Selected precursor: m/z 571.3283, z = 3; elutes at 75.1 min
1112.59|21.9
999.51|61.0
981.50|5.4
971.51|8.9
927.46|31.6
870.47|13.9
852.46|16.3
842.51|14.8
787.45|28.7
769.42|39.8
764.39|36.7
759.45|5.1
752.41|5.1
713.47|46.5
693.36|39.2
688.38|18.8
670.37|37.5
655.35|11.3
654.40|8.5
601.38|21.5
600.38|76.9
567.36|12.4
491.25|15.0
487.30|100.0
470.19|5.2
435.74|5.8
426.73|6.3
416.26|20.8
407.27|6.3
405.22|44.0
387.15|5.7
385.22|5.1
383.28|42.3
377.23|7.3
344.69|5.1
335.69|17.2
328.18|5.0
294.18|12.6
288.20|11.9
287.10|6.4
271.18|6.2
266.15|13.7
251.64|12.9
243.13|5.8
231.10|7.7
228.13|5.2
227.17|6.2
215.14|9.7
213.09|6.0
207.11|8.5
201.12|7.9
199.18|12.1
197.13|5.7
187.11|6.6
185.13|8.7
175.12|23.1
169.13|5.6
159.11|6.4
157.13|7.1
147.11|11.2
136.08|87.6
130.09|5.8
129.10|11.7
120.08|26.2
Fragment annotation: 175.12 -> y1; 288.20 -> y2; 416.26 -> y3; 487.30 -> y4; 600.38 -> y5; 713.47 -> y6; 842.51 -> y7; 383.28 -> b3; 567.36 -> b5; 654.40 -> b6; 769.42 -> b7; 870.47 -> b8; 435.74 -> b8²⁺; 999.51 -> b9; 1112.59 -> b10; 271.18 -> y2-NH3; 852.46 -> b8-H2O; 426.73 -> b8-H2O²⁺; 981.50 -> b9-H2O; 491.25 -> b9-H2O²⁺; 971.51 -> a9; 157.13 -> int. LA-CO; 185.13 -> int. LA; 199.18 -> int. IL-CO; 213.09 -> int. TE-H2O; 215.14 -> int. EL-CO; 227.17 -> int. IL; 231.10 -> int. TE; 243.13 -> int. EL; 387.15 -> int. PSSD
Proposed sequence: RILPSSDTELLAQLR (confident, 99%)
Modifications: none
Calculated mass: 1710.9628 Da
Precursor mass error: +0.1 ppm
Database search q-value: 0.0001
Source protein: Malate dehydrogenase (GL50803_0014285, A8BE38)
Location: 535-549
Protein's organism: Giardia intestinalis
Neutral mass: 1710.963 Da

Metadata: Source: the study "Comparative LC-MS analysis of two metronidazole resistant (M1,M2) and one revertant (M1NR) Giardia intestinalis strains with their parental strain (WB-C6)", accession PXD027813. Material from Giardia lamblia ATCC 50803 was analysed. Recorded for this sample: material: trophozoite cells; medium: TYI-S-33; strain: WB-C6; genotype: parental, metronidazole sensitive. The peptides result from digestion with trypsin. For these measurements the instrument was Q Exactive Plus and fragmentation was done by HCD.